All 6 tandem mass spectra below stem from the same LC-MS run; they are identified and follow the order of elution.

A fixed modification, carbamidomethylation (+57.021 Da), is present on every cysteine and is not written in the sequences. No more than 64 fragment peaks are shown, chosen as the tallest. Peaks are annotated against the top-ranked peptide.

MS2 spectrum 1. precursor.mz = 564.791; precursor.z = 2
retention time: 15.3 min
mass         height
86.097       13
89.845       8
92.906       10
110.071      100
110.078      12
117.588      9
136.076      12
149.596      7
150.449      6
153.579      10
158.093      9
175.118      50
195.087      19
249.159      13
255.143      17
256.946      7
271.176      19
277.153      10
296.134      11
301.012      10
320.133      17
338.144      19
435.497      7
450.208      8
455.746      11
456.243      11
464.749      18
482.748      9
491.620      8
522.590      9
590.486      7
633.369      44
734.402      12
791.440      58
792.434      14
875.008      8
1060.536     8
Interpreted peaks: 175.118 -> y1 | 633.369 -> y5 | 791.440 -> y7 | 464.749 -> y8++ | 338.144 -> b3 | 158.093 -> y1-NH3 | 455.746 -> y8-H2O++ | 456.243 -> y8-NH3++ | 320.133 -> b3-H2O | 195.087 -> internal HG | 296.134 -> internal HGT | 110.071 -> imm. H | 136.076 -> imm. Y
Candidate: EAHGTPVYVR [good]
Mods: none; Precursor neutral mass: 1127.567 Da

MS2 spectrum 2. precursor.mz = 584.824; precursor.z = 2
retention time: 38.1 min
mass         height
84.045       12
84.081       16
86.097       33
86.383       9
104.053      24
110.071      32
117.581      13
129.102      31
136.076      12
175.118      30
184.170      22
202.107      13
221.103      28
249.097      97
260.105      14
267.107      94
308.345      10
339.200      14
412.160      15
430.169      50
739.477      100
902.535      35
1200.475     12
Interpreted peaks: 175.118 -> y1 | 739.477 -> y7 | 902.535 -> y8 | 267.107 -> b2 | 430.169 -> b3 | 249.097 -> b2-H2O | 412.160 -> b3-H2O | 339.200 -> internal PAAV | 84.045 -> imm. E-H2O | 86.097 -> imm. L/I | 110.071 -> imm. H | 136.076 -> imm. Y
Candidate: EHYPAAVLIR [good]
Mods: none; Precursor neutral mass: 1167.633 Da

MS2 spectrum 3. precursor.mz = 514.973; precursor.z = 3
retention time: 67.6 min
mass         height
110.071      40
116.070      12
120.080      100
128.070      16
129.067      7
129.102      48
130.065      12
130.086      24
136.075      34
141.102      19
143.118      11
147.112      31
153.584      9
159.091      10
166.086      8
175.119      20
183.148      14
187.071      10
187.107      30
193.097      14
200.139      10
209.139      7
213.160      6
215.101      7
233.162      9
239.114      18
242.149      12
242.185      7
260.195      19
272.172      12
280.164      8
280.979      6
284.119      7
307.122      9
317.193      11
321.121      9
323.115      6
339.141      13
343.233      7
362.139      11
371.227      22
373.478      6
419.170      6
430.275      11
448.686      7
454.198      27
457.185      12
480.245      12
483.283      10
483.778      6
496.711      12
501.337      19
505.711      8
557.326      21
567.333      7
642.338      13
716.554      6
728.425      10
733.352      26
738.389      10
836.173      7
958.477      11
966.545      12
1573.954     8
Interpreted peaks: 147.112 -> y1 | 260.195 -> y2 | 501.337 -> y4 | 242.185 -> b2 | 343.233 -> b3 | 557.326 -> b5 | 129.102 -> y1-H2O | 130.086 -> y1-NH3 | 371.227 -> y3-NH3
Candidate: KITVDVSGEILQLK [good]
Mods: none; Precursor neutral mass: 1541.897 Da
Probably co-isolated: HVIYAGLNIIGYGNHLAAR, 4+, precursor 513.78. Ions: 175.119 -> y1 | 317.193 -> y3 | 430.275 -> y4 | 567.333 -> y5 | 958.477 -> y9

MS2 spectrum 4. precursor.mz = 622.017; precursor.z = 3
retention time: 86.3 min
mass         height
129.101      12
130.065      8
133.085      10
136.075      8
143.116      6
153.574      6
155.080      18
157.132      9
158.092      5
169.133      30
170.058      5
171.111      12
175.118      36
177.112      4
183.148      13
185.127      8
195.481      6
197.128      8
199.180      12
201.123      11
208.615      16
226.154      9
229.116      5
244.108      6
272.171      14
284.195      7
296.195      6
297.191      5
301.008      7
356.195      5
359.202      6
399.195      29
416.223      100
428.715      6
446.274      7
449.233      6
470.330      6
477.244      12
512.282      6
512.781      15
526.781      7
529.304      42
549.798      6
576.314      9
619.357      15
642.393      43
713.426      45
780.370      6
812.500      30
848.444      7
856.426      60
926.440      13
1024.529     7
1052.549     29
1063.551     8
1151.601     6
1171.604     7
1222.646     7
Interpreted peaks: 175.118 -> y1 | 416.223 -> y4 | 208.615 -> y4++ | 529.304 -> y5 | 642.393 -> y6 | 713.426 -> y7 | 812.500 -> y8 | 856.426 -> b9 | 428.715 -> b9++ | 477.244 -> b10++ | 1052.549 -> b11 | 526.781 -> b11++ | 1151.601 -> b12 | 576.314 -> b12++ | 1222.646 -> b13 | 158.092 -> y1-NH3 | 399.195 -> y4-NH3 | 512.282 -> y5-NH3 | 143.116 -> internal GL-CO | 155.080 -> internal GP | 157.132 -> internal AL-CO | 169.133 -> internal PV-CO | 171.111 -> internal GL | 185.127 -> internal AL | 197.128 -> internal PV | 201.123 -> internal LD-CO | 229.116 -> internal LD | 244.108 -> internal GW | 284.195 -> internal VAL | 296.195 -> internal PVV
Candidate: KGWGLDAAGPVVALLPGSR [good]
Mods: none; Precursor neutral mass: 1863.029 Da

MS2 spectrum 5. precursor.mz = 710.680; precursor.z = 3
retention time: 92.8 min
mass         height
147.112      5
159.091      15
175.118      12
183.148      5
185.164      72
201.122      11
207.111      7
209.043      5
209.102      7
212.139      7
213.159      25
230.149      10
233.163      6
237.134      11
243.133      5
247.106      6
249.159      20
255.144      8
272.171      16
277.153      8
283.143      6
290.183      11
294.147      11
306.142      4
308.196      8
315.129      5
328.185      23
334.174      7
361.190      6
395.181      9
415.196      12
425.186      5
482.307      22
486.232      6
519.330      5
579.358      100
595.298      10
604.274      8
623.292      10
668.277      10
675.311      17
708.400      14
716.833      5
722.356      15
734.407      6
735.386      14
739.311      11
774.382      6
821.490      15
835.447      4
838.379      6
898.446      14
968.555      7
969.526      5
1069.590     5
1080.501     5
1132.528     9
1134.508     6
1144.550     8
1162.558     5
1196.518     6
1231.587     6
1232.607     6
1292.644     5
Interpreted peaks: 147.112 -> y1 | 294.147 -> y2 | 425.186 -> y3 | 668.277 -> y5 | 739.311 -> y6 | 838.379 -> y7 | 1196.518 -> y10 | 716.833 -> y12++ | 213.159 -> b2 | 328.185 -> b3 | 835.447 -> b7 | 1292.644 -> b11 | 230.149 -> y2-CH4SO | 361.190 -> y3-CH4SO | 604.274 -> y5-CH4SO | 675.311 -> y6-CH4SO | 774.382 -> y7-CH4SO | 1132.528 -> y10-CH4SO | 1231.587 -> y11-CH4SO | 185.164 -> a2 | 315.129 -> internal ANE | 395.181 -> internal WAH | 415.196 -> internal DIW | 486.232 -> internal DIWA | 159.091 -> imm. W
Candidate: VIDIWAHVTEQVANEMM(+15.99)K [good]; else VIDIWAHVTEQVANEM(+15.99)MK [speculative]
Mods: oxidation on M17; Precursor neutral mass: 2129.018 Da
Probably co-isolated: KMAVSAFYYTFLEPPIPR, 3+, precursor 710.70. Ions: 175.118 -> y1 | 272.171 -> y2 | 482.307 -> y4 | 579.358 -> y5 | 708.400 -> y6 | 735.386 -> b7 | 821.490 -> y7 | 898.446 -> b8 | 968.555 -> y8 | 1162.558 -> b10

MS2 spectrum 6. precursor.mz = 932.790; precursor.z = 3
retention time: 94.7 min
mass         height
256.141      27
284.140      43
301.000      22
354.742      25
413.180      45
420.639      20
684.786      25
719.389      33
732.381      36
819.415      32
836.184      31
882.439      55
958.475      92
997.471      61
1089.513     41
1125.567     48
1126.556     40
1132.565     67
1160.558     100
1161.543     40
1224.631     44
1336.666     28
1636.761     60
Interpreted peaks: 719.389 -> y6 | 882.439 -> y7 | 997.471 -> y8 | 1125.567 -> y9 | 1224.631 -> y10 | 732.381 -> b6 | 958.475 -> b8 | 1089.513 -> b9 | 1160.558 -> b10 | 1336.666 -> y11-NH3 | 1132.565 -> a10 | 256.141 -> internal PW-CO | 284.140 -> internal PW | 413.180 -> internal PWE
Candidate: RPFTVMPEMAPWEVKDYALSWSR [good]
Mods: none; Precursor neutral mass: 2795.348 Da

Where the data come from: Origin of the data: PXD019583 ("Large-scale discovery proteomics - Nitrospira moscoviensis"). Organism(s): Nitrospira moscoviensis. Sample conditions: run type: fraction series; strain: M-1; genome: NZ_CP011801.1; material: cells; medium: NOB mineral salts medium with nitrite; setting: membrane bioreactor, steady state; extract: soluble protein fraction, high pH reversed-phase fractionated; fraction: high pH fraction 8. Peptides were generated by digestion with trypsin. Data acquired on Q Exactive.